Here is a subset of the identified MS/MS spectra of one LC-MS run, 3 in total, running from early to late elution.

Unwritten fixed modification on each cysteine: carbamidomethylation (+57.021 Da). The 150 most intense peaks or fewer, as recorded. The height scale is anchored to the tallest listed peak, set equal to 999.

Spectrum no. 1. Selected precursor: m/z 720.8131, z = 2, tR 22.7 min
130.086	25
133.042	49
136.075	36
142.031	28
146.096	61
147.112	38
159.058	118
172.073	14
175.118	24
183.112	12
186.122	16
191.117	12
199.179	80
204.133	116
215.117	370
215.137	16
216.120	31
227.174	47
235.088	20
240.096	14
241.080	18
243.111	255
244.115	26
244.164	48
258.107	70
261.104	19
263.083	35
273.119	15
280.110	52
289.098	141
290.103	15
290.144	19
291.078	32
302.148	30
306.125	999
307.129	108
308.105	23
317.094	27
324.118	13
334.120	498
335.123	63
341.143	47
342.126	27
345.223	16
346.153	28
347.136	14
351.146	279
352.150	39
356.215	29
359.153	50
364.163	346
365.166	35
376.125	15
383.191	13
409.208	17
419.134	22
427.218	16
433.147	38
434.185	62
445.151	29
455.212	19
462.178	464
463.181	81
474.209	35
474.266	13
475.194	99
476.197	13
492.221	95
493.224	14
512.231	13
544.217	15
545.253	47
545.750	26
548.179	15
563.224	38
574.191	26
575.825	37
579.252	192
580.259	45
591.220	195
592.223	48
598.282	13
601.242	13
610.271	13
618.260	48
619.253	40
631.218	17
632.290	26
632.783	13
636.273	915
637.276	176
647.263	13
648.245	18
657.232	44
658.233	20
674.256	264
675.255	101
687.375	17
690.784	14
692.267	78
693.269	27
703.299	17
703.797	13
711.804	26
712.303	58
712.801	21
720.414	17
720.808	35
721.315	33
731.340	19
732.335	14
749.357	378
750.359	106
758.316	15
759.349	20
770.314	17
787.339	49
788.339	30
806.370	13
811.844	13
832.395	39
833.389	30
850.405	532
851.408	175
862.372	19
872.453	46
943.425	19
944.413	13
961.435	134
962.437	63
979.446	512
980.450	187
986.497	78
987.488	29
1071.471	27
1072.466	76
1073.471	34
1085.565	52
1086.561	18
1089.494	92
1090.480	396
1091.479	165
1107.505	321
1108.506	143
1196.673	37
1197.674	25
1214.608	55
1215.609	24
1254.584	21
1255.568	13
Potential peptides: {"[+26.0157]-CFQETIGSQCGK": 0.90}
Peak assignments: 130.086 is y1-NH3, 133.042 is imm C(cam), 147.112 is y1, 159.058 is a1, 186.122 is y2-H2O, 204.133 is y2, 215.137 is internal TI, 240.096 is internal QE-H2O, 258.107 is internal QE, 273.119 is internal GSQ, 306.125 is a2, 307.129 is a2 M+1, 334.120 is b2, 335.123 is b2 M+1, 341.143 is internal QET-H2O, 346.153 is y3-H2O, 347.136 is y3-NH3, 359.153 is internal QET, 364.163 is y3, 365.166 is y3 M+1, 376.125 is internal SQC, 433.147 is internal GSQC, 434.185 is a3, 445.151 is b3-NH3, 462.178 is b3, 463.181 is b3 M+1, 474.209 is y4-H2O, 475.194 is y4-NH3, 476.197 is y4-NH3 M+1, 492.221 is y4, 493.224 is y4 M+1, 545.253 is y10-H2O²⁺, 545.750 is y10-H2O²⁺ M+1, 563.224 is a4, 574.191 is b4-NH3, 579.252 is y5, 580.259 is y5 M+1, 591.220 is b4, 592.223 is b4 M+1, 618.260 is y6-H2O, 619.253 is y6-NH3, 636.273 is y6, 637.276 is y6 M+1, 674.256 is b5-H2O, 675.255 is b5-H2O M+1, 692.267 is b5, 693.269 is b5 M+1, 711.804 is precursor-H2O²⁺, 712.303 is precursor-NH3²⁺, 712.801 is precursor-NH3²⁺ M+1, 720.808 is precursor²⁺, 721.315 is precursor²⁺ M+1, 731.340 is y7-H2O, 749.357 is y7, 750.359 is y7 M+1, 787.339 is b6-H2O, 788.339 is b6-H2O M+1, 832.395 is y8-H2O, 850.405 is y8, 851.408 is y8 M+1, 862.372 is b7, 961.435 is y9-H2O, 962.437 is y9-H2O M+1, 979.446 is y9, 980.450 is y9 M+1, 1089.494 is y10-H2O, 1090.480 is y10-NH3, 1091.479 is y10-NH3 M+1, 1107.505 is y10, 1108.506 is y10 M+1

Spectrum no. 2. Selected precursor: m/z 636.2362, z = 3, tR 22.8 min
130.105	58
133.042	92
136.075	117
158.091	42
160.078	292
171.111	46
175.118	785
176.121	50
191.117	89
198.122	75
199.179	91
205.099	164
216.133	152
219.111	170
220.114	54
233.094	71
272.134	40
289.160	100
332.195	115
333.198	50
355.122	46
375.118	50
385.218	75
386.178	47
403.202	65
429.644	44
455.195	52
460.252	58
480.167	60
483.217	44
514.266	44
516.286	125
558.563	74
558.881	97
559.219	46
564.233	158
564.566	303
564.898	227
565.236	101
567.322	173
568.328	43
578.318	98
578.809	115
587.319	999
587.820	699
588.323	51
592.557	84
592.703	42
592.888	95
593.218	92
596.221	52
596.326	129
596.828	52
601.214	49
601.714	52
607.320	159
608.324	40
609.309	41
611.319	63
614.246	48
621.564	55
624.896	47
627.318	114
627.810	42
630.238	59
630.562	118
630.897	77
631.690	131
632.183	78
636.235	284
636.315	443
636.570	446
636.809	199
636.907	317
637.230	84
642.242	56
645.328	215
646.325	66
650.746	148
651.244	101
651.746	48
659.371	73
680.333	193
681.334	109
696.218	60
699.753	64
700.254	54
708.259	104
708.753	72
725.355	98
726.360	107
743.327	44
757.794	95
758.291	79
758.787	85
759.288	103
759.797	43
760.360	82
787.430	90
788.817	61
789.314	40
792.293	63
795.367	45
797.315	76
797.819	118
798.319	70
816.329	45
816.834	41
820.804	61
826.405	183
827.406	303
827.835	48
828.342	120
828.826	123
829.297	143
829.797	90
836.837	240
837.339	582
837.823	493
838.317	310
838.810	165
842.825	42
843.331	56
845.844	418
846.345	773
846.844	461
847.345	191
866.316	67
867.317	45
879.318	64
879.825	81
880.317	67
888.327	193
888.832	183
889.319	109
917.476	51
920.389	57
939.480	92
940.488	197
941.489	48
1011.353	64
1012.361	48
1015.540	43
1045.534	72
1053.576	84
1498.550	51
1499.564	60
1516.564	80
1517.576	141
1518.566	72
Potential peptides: {"MTCVDVNECDELNNR with a calcium ion in place of two protons (+37.947 Da) (unlocalised)": 0.90}
Peak assignments: 133.042 is imm C(cam), 158.091 is y1-NH3, 175.118 is y1, 176.121 is y1 M+1, 205.099 is a2, 233.094 is b2, 272.134 is y2-NH3, 289.160 is y2, 375.118 is b3-H2O, 386.178 is y3-NH3, 403.202 is y3, 516.286 is y4, 592.557 is y14³⁺, 592.703 is y9-NH3²⁺, 592.888 is y14³⁺ M+1, 593.218 is y14³⁺ M+2, 601.214 is y9²⁺, 601.714 is y9²⁺ M+1, 627.318 is y5-H2O, 630.238 is precursor-H2O³⁺, 630.562 is precursor-NH3³⁺, 630.897 is precursor-NH3³⁺ M+1, 636.235 is precursor³⁺, 636.570 is precursor³⁺ M+1, 636.907 is precursor³⁺ M+2, 645.328 is y5, 650.746 is y10²⁺, 651.244 is y10²⁺ M+1, 651.746 is y10²⁺ M+2, 699.753 is y11-NH3²⁺, 700.254 is y11-NH3²⁺ M+1, 708.259 is y11²⁺, 743.327 is y6-NH3, 757.794 is y12²⁺, 758.291 is y12²⁺ M+1, 758.787 is y12²⁺ M+2, 759.288 is y12²⁺ M+3, 760.360 is y6, 829.297 is y13-NH3²⁺, 829.797 is y13-NH3²⁺ M+1, 879.318 is y14-H2O²⁺, 879.825 is y14-NH3²⁺, 888.327 is y14²⁺, 888.832 is y14²⁺ M+1, 920.389 is y7

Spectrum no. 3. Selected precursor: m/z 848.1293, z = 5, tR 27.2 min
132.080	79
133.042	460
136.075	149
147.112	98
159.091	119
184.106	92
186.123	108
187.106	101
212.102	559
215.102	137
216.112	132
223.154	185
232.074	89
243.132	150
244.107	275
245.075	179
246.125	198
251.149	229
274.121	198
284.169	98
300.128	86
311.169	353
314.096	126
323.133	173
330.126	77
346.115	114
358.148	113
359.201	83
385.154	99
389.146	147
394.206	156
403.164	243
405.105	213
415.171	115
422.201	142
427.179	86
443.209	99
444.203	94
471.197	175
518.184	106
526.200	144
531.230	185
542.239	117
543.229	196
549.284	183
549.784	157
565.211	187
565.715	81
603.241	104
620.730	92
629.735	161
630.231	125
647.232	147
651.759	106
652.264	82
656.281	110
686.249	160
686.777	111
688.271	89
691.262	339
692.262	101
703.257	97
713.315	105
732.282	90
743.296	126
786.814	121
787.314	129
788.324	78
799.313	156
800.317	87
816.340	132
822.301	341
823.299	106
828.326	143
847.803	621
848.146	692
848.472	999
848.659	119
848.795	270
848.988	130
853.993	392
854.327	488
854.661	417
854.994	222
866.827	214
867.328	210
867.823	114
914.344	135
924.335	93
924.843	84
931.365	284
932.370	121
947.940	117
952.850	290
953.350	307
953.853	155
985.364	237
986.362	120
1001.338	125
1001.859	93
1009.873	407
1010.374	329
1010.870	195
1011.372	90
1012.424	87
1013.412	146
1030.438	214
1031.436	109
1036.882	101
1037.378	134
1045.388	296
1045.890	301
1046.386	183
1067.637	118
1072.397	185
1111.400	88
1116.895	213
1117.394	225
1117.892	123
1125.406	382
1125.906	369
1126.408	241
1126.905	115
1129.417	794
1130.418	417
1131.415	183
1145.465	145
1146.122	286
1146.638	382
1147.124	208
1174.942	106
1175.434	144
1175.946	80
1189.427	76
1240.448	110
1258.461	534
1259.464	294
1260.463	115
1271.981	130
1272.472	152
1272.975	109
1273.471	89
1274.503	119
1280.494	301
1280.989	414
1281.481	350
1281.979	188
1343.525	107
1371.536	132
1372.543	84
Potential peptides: {"GWNGQCLDVDECLEPNVCANGDCSNLEGSYMCSCHK selected as M+1": 0.99}
Peak assignments: 133.042 is imm C(cam), 136.075 is imm Y, 147.112 is y1, 159.091 is imm W, 184.106 is internal PN-CO, 187.106 is internal DV-CO, 212.102 is internal PN, 215.102 is internal DV, 216.112 is a2, 232.074 is internal CA, 243.132 is internal LE, 244.107 is b2, 245.075 is internal DE, 246.125 is internal CL-CO, 274.121 is internal CL, 284.169 is y2, 300.128 is internal NGQ, 311.169 is internal PNV, 330.126 is internal DVD, 346.115 is internal GQC, 358.148 is b3, 385.154 is internal ECL-H2O, 389.146 is internal CLD, 403.164 is internal ECL, 405.105 is internal DEC, 415.171 is b4, 427.179 is y3-NH3, 443.209 is internal LDVD, 444.203 is y3, 471.197 is internal PNVC, 526.200 is b5-NH3, 531.230 is y4, 542.239 is internal PNVCA, 543.229 is b5, 565.211 is y9²⁺, 565.715 is y9²⁺ M+1, 620.730 is y10-H2O²⁺, 629.735 is y10²⁺, 630.231 is y10²⁺ M+1, 656.281 is internal PNVCAN, 691.262 is y5, 692.262 is y5 M+1, 703.257 is b6, 743.296 is y12²⁺, 786.814 is y13²⁺, 787.314 is y13²⁺ M+1, 799.313 is b7-NH3, 800.317 is b7-NH3 M+1, 816.340 is b7, 822.301 is y6, 823.299 is y6 M+1, 853.993 is y22³⁺, 854.327 is y22³⁺ M+1, 854.661 is y22³⁺ M+2, 854.994 is y22³⁺ M+3, 866.827 is y14²⁺, 867.328 is y14²⁺ M+1, 867.823 is y14²⁺ M+2, 914.344 is b8-NH3, 924.335 is y15²⁺, 924.843 is y15²⁺ M+1, 931.365 is b8, 932.370 is b8 M+1, 952.850 is y16²⁺, 953.350 is y16²⁺ M+1, 953.853 is y16²⁺ M+2, 985.364 is y7, 986.362 is y7 M+1, 1009.873 is y17²⁺, 1010.374 is y17²⁺ M+1, 1010.870 is y17²⁺ M+2, 1011.372 is y17²⁺ M+3, 1012.424 is b9-H2O, 1013.412 is b9-NH3, 1030.438 is b9, 1031.436 is b9 M+1, 1036.882 is y18-NH3²⁺, 1037.378 is y18-NH3²⁺ M+1, 1045.388 is y18²⁺, 1045.890 is y18²⁺ M+1, 1046.386 is y18²⁺ M+2, 1072.397 is y8, 1111.400 is y9-H2O, 1116.895 is y19-NH3²⁺, 1117.394 is y19-NH3²⁺ M+1, 1117.892 is y19-NH3²⁺ M+2, 1125.406 is y19²⁺, 1125.906 is y19²⁺ M+1, 1126.408 is y19²⁺ M+2, 1126.905 is y19²⁺ M+3, 1129.417 is y9, 1130.418 is y9 M+1, 1131.415 is y9 M+2, 1145.465 is b10, 1174.942 is y20²⁺, 1175.434 is y20²⁺ M+1, 1240.448 is y10-H2O, 1258.461 is y10, 1259.464 is y10 M+1, 1260.463 is y10 M+2, 1271.981 is y22-NH3²⁺, 1272.472 is y22-NH3²⁺ M+1, 1272.975 is y22-NH3²⁺ M+2, 1273.471 is y22-NH3²⁺ M+3, 1274.503 is b11, 1280.494 is y22²⁺, 1280.989 is y22²⁺ M+1, 1281.481 is y22²⁺ M+2, 1281.979 is y22²⁺ M+3, 1371.536 is y11, 1372.543 is y11 M+1

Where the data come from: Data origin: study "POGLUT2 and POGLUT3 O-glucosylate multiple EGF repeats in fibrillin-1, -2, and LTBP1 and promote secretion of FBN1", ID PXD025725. Derived from Homo sapiens. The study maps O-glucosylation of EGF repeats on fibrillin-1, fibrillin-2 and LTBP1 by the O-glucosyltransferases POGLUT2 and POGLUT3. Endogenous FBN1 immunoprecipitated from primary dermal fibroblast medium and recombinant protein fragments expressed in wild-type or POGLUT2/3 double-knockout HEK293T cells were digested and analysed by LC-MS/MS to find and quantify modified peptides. The sample: strain: HEK293T; material: recombinant protein purified from conditioned medium; genotype: wild type; protein: LTBP1. Cleaved with trypsin. Data were collected with HCD fragmentation on Q Exactive.